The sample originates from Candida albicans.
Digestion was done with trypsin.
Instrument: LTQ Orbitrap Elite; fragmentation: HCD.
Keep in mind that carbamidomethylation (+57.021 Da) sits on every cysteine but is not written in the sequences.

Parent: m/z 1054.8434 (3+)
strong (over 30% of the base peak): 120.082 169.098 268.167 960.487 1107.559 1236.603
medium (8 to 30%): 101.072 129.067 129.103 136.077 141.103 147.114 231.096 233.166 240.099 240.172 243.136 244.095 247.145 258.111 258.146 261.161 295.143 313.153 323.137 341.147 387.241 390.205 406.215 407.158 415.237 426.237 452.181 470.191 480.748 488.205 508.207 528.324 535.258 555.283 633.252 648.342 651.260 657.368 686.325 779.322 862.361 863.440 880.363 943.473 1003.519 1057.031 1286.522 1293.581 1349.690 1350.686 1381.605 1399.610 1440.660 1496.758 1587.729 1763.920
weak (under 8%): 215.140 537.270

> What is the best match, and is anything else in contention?
EQTEYQTYDQLPAVFIEFPSQLEMQK
Certainty: 99%

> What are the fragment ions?
imm. Q = 101.072, imm. F = 120.082, y1-H2O = 129.103, imm. Y = 136.077, int PA-CO = 141.103, y1 = 147.114, int PA = 169.098, int IE-CO = 215.140, int FI-CO = 233.166, b2-H2O = 240.099, int IE = 243.136, int DQ = 244.095, int VF = 247.145, b2 = 258.111, y2-NH3 = 258.146, int FI = 261.161, int PAV = 268.167, int PSQ-H2O = 295.143, int PSQ = 313.153, b3-H2O = 341.147, int FIE = 390.205, y3 = 406.215, int YDQ = 407.158, int PAVF = 415.237, int PSQL = 426.237, b4-H2O = 470.191, y8++ = 480.748, b4 = 488.205, int QTYD = 508.207, int PAVFI = 528.324, y4 = 535.258, int PSQLE = 555.283, b5-H2O = 633.252, y5 = 648.342, b5 = 651.260, int PAVFIE = 657.368, int PSQLEM = 686.325, b6 = 779.322, b7-H2O = 862.361, y7 = 863.440, y8 = 960.487, y9 = 1107.559, y10 = 1236.603, b10 = 1286.522, y11 = 1349.690, y11 iso1 = 1350.686, b11-H2O = 1381.605, b11 = 1399.610, y12 = 1496.758, y15 = 1763.920

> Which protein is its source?
Phm7p (PHM7, A0A1D8PI19), residues 320 to 345.

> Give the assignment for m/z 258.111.
Ion b2 is the peak at m/z 258.111: the first 2 residues (EQ), charge 1+.

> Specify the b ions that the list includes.
b2, b4, b5, b6, b10 and b11.

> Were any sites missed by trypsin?
Count: 0.